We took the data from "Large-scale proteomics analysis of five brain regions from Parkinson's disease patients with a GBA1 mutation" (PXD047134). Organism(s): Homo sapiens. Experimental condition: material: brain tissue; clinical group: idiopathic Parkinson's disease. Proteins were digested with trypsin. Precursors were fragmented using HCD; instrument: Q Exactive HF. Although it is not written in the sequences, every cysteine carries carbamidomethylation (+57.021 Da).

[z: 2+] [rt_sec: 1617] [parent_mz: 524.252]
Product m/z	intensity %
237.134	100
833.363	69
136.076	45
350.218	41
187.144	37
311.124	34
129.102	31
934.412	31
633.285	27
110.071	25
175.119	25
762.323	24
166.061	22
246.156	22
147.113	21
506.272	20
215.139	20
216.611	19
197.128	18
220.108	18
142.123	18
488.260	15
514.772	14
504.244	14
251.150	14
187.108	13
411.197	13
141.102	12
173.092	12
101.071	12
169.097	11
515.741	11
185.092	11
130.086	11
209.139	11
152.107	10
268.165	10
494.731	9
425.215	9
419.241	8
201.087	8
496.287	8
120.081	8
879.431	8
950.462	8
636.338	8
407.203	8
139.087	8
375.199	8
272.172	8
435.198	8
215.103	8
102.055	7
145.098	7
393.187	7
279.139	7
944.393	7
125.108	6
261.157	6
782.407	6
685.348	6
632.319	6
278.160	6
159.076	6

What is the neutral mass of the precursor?
1046.489 Da, calculated as (m/z − 1.00728) × 2.

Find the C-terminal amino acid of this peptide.
Arginine (R)

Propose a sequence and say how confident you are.
LTAEEEEAR
Estimated probability: 99%
Next best: n/a

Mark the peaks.
175.119 y1, 246.156 y2, 375.199 y3, 504.244 y4, 633.285 y5, 762.323 y6, 833.363 y7, 934.412 y8, 215.139 b2, 197.128 b2-H2O, 268.165 b3-H2O, 187.144 a2, 515.741 p-NH3^2+, 102.055 E immonium

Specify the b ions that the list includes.
b2.

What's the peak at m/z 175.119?
m/z 175.119 is y1: the last residue (R), charge 1+.